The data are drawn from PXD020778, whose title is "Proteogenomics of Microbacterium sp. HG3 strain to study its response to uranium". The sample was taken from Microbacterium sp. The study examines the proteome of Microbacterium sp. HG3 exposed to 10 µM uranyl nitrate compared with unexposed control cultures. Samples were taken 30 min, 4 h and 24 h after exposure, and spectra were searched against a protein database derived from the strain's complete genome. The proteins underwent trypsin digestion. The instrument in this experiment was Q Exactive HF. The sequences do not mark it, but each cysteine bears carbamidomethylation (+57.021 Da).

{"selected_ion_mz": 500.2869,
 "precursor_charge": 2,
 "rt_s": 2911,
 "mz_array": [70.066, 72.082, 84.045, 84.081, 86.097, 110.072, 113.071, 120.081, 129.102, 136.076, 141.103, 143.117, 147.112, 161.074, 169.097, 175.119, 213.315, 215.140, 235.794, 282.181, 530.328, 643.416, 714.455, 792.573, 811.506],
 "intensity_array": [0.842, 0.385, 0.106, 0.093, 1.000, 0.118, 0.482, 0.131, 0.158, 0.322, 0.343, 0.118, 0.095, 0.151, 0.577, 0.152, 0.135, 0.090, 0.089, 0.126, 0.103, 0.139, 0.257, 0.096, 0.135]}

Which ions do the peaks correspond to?
147.112 y1; 530.328 y5; 643.416 y6; 714.455 y7; 811.506 y8; 129.102 y1-H2O; 161.074 a2; 141.103 PA-CO internal; 169.097 PA internal; 282.181 PAL internal; 70.066 immonium P; 84.045 immonium Q-NH3; 84.081 immonium K-NH3; 86.097 immonium L/I

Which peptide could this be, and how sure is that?
- GMPALALAQK (0.99)